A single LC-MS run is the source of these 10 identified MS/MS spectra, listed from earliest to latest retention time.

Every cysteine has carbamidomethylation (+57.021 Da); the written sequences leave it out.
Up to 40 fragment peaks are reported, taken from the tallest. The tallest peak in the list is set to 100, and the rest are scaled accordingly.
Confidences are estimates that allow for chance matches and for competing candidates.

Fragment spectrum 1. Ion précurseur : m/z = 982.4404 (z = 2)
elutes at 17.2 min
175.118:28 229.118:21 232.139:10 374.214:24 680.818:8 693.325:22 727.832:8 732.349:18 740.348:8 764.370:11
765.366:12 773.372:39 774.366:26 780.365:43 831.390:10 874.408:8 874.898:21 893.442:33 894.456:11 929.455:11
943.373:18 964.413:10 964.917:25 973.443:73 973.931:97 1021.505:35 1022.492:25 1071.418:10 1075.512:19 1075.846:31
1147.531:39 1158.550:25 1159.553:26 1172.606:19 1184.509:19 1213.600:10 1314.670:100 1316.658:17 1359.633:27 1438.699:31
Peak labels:
973.931: parent-NH3++
973.443: parent-H2O++
780.365: y7
773.372: y14++
1021.505: y9
893.442: y8
175.118: y1
1359.633: y12
1159.553: y10 iso1
1158.550: y10
374.214: y3
693.325: y6
1184.509: b11
943.373: b9
764.370: y14-H2O++
1071.418: b10
874.408: y16++
Peptide call: ESSN(deam)SVSNHQLSGFDQAR, 99%
Chemical formula: C79H122N26O33
Monoisotopic mass: 1962.8668 Da
Bonds covered: 10 of 17
Organism: Homo sapiens

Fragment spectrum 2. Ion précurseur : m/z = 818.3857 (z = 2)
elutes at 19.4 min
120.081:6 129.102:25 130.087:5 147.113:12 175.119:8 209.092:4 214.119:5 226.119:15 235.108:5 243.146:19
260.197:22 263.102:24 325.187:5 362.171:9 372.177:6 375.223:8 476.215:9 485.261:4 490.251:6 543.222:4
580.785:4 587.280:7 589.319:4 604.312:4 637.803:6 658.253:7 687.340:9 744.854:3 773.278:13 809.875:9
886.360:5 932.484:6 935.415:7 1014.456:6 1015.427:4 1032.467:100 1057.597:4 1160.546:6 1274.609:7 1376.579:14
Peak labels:
1032.467: y9
129.102: y1-H2O
263.102: b2
260.197: y2
243.146: internal NK
1376.579: b12
147.113: y1
809.875: parent-NH3++
476.215: b4
362.171: b3
687.340: y12++
375.223: y3
935.415: y8
587.280: b5-NH3
658.253: internal PGCEVD
1274.609: y11
637.803: y11++
120.081: imm. F
1014.456: y9-H2O
490.251: y4
130.087: y1-NH3
235.108: a2
214.119: internal VN
604.312: b5
580.785: y10++
543.222: internal PGCEV
589.319: y5
744.854: y13++
Peptide call: FDVNKPGCEVDDLK, 99%
Chemical formula: C70H110N18O25S
Monoisotopic mass: 1634.7610 Da
Bonds covered: 11 of 13

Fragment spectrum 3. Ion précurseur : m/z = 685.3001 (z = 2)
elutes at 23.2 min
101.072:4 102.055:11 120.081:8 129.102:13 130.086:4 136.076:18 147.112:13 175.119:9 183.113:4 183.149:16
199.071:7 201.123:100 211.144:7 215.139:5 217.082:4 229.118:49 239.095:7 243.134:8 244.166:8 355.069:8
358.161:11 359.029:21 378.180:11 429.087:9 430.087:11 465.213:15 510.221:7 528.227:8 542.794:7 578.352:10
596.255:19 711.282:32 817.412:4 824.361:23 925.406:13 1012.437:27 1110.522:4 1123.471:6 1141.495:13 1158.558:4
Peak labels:
201.123: a2
229.118: b2
711.282: y6
1012.437: y9
824.361: y7
596.255: y5
465.213: y4
129.102: y1-H2O
147.112: y1
925.406: y8
1141.495: y10
378.180: y3
102.055: imm. E
358.161: b3
243.134: internal LE
528.227: b5-H2O
199.071: internal ES-H2O
1123.471: y10-H2O
215.139: internal TI
217.082: internal ES
130.086: y1-NH3
Peptide call: DLESTIDMSCAK, 99%
Chemical formula: C54H92N14O23S2
Monoisotopic mass: 1368.5901 Da
Bonds covered: 9 of 11
Organism: Homo sapiens

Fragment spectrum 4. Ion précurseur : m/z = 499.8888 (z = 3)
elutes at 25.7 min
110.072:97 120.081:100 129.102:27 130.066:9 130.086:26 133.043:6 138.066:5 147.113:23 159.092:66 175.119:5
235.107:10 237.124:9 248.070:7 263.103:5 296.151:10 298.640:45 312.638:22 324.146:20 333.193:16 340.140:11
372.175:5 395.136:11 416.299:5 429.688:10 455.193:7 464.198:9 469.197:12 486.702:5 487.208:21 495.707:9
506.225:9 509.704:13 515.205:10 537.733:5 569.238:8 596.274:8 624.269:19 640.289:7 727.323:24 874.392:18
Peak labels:
120.081: imm. F
110.072: imm. H
159.092: imm. W
129.102: y1-H2O
130.086: y1-NH3
727.323: y5
147.113: y1
312.638: b4++
487.208: b3
324.146: b2
624.269: b4
874.392: y6
333.193: y2
509.704: b7++
469.197: b3-H2O
395.136: internal FSC
235.107: internal FS
429.688: b6++
296.151: a2
506.225: y7++
596.274: a4
640.289: y4
248.070: internal SC
133.043: imm. C(cam)
Peptide call: HWYHFSCFWK, 99%
Chemical formula: C75H88N18O14S
Monoisotopic mass: 1496.6448 Da
Bonds covered: 8 of 9
Organism: Homo sapiens

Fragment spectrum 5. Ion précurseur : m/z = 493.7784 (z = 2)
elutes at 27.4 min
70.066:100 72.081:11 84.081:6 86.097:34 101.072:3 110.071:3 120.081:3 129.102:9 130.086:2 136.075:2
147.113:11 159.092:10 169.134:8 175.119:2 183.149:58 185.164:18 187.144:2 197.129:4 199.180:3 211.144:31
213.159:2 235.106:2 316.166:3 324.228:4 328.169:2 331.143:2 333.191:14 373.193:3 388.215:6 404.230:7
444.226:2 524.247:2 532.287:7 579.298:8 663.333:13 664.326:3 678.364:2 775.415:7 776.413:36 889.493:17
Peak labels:
70.066: imm. P
183.149: a2
776.413: y6
86.097: imm. L/I
211.144: b2
889.493: y7
333.191: y2
663.333: y5
147.113: y1
159.092: imm. W
129.102: y1-H2O
532.287: y4
404.230: y3
84.081: imm. K-NH3
324.228: b3
373.193: internal LMQ
316.166: y2-NH3
101.072: imm. Q
130.086: y1-NH3
331.143: internal MQA
444.226: internal LMQA
Peptide call: PLLMQAWK, 99%
Chemical formula: C47H75N11O10S
Monoisotopic mass: 985.5419 Da
Bonds covered: 7 of 7
Organism: Homo sapiens

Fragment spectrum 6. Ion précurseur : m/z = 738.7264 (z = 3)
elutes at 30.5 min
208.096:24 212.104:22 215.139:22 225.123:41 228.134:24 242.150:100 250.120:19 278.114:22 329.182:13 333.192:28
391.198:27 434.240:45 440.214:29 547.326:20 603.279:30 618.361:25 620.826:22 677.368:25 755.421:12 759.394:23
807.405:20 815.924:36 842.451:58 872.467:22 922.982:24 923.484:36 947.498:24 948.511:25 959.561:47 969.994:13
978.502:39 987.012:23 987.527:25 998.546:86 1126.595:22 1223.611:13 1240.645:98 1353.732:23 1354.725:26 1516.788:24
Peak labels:
242.150: b2
1240.645: y11
998.546: y9
842.451: y7
434.240: y3
225.123: b2-NH3
978.502: y17-NH3++
815.924: y14++
923.484: y16++ iso1
333.192: y2
391.198: internal LNY
1354.725: b12-H2O
618.361: y5
677.368: y12++
1516.788: y13
922.982: y16++
228.134: internal LN
1353.732: y12
987.012: y17++
620.826: y11++
1126.595: y10
215.139: internal TL
278.114: internal NY
872.467: y15++
547.326: y4
807.405: y14-NH3++
250.120: internal NY-CO
329.182: internal TLN
1223.611: y11-NH3
755.421: y6
Peptide call: LQQTLNYINQGVSHALTWK, 99%
Chemical formula: C100H156N28O29
Monoisotopic mass: 2213.1593 Da
Bonds covered: 15 of 18
Organism: Homo sapiens

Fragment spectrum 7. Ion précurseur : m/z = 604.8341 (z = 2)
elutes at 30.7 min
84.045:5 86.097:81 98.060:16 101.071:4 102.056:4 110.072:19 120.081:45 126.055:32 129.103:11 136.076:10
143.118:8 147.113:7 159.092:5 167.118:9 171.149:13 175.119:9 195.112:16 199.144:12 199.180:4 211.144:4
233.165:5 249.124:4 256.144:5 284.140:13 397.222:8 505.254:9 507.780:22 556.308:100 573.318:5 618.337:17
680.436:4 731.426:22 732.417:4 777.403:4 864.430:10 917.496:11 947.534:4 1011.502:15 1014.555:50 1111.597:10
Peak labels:
556.308: y9++
86.097: imm. L/I
1014.555: y8
507.780: y8++
731.426: y6
618.337: y5
195.112: b2
284.140: internal PW
917.496: y7
1111.597: y9
167.118: a2
505.254: y4
175.119: y1
397.222: internal PWL
159.092: imm. W
573.318: b5-H2O
84.045: imm. Q-NH3
256.144: internal PW-CO
101.071: imm. Q
Peptide call: PPPWLIAMQR, 99%
Chemical formula: C57H89N15O12S
Monoisotopic mass: 1207.6536 Da
Bonds covered: 7 of 9
Organism: Homo sapiens

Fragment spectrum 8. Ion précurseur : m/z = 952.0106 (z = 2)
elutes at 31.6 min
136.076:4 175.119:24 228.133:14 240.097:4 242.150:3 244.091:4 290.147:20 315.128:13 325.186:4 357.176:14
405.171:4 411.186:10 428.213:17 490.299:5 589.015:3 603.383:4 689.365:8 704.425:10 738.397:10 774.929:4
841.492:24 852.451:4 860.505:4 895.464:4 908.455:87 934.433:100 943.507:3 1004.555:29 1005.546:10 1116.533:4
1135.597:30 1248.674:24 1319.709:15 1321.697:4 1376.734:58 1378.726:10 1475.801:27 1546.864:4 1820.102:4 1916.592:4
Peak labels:
1376.734: y12
1135.597: y9
1004.555: y8
1475.801: y13
1248.674: y10
175.119: y1
841.492: y7
428.213: b4
1319.709: y11
228.133: b2
357.176: b3
315.128: internal NEA
411.186: b4-NH3
704.425: y6
738.397: y13++
490.299: y4
244.091: internal NE
603.383: y5
1546.864: y14
136.076: imm. Y
895.464: y16++
943.507: parent-NH3++
242.150: internal GAL
Peptide call: LNEAVGALMYHTITLTR, 99%
Chemical formula: C84H139N23O25S
Monoisotopic mass: 1902.0033 Da
Bonds covered: 14 of 16
Organism: Homo sapiens

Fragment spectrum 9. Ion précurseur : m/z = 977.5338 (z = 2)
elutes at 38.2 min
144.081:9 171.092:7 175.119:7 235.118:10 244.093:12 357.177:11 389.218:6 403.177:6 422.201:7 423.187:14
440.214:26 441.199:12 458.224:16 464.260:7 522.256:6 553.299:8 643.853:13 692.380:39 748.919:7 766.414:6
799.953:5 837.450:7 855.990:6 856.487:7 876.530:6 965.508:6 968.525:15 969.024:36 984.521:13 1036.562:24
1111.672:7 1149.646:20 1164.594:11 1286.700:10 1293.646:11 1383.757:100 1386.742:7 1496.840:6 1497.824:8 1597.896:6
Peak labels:
1383.757: y12
692.380: y12++
969.024: parent-NH3++
440.214: b4-H2O
1036.562: y9
1149.646: y10
458.224: b4
968.525: parent-H2O++
643.853: y11++
441.199: b4-NH3
244.093: b2
357.177: b3
235.118: internal PH
1286.700: y11
553.299: b5-H2O
464.260: y4
748.919: y13++
856.487: y15++ iso1
175.119: y1
876.530: y8
1597.896: y14
855.990: y15++
1496.840: y13
Peptide call: QDITLPHLCSVLLAFAR, 99%
Chemical formula: C88H144N24O24S
Monoisotopic mass: 1953.0506 Da
Bonds covered: 10 of 16
Organism: Homo sapiens

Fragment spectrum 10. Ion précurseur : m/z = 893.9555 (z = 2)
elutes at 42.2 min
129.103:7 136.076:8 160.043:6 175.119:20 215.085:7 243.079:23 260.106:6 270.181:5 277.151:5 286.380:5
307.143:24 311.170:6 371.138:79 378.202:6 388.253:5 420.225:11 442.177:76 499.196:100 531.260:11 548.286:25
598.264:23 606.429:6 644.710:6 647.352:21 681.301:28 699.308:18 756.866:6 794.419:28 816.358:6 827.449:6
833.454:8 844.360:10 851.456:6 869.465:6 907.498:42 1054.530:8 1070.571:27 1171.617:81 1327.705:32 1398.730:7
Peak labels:
499.196: b5-NH3
1171.617: y9
371.138: b3-NH3
442.177: b4-NH3
907.498: y7
1327.705: y11
794.419: y6
1070.571: y8
548.286: y4
307.143: y2
598.264: b6-NH3
647.352: y5
699.308: b7-NH3
420.225: y3
531.260: y4-NH3
136.076: imm. Y
1398.730: y12
129.103: y1-H2O
260.106: b2
378.202: internal TYL
Peptide call: CVQAGVTYLFVQLCK selected as M+1, 90%
Chemical formula: C80H128N20O22S2
Monoisotopic mass: 1784.8953 Da
Bonds covered: 11 of 14
Organism: Homo sapiens

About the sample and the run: Source species: Homo sapiens. Sample details: run type: fraction series; strain: Hep3B; material: cells; health: hepatocellular carcinoma; method: Q Exactive, data-dependent LC-MS/MS; fraction: fraction 21. Precursors were fragmented using HCD.